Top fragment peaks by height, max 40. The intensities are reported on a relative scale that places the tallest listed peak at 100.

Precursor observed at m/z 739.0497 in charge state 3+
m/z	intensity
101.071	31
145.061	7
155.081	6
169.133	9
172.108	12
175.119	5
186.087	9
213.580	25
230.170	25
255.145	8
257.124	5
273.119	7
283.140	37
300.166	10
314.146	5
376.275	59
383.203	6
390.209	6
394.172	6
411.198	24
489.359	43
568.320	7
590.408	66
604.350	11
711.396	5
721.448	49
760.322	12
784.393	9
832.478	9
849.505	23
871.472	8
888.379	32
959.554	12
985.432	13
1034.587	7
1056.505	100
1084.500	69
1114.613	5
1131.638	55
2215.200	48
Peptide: SGQSEDRQPVPGQQMTLK(tmt)
Estimated probability: 0.99
Molecular formula: C89[13C]4H156N27[15N]O32S
Mass error: +0.3 ppm
Intensity explained: 80%
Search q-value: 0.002
Species: Homo sapiens
Identified fragments: 1056.505 is a10, 1084.500 is b10, 590.408 is y3, 376.275 is y1, 1131.638 is y8, 721.448 is y4, 489.359 is y2, 283.140 is internal-PGQ, 888.379 is b8, 101.071 is imm. Q, 230.170 is whole tag, 411.198 is internal-PGQQ, 849.505 is y5, 985.432 is b9, 959.554 is y6-H2O, 760.322 is b7, 186.087 is internal-GQ, 832.478 is y5-NH3, 1034.587 is y7, 273.119 is b3, 145.061 is b2, 155.081 is internal-PG, 314.146 is internal-GQQ, 1114.613 is y8-NH3, 257.124 is internal-QQ

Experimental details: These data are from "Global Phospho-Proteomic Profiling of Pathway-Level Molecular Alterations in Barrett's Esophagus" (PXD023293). organism=Homo sapiens. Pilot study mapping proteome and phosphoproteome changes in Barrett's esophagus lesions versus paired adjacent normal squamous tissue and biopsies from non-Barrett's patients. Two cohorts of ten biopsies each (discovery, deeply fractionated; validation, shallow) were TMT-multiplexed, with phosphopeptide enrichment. Conditions of this sample: material: esophageal biopsy; multiplexed: Barrett's esophagus, paired adjacent normal and non-Barrett's control biopsies. Digestion was done with trypsin. Which instrument? Q Exactive HF-X. Multiply charged fragments may be listed at their singly charged m/z, since the data were charge-deconvoluted.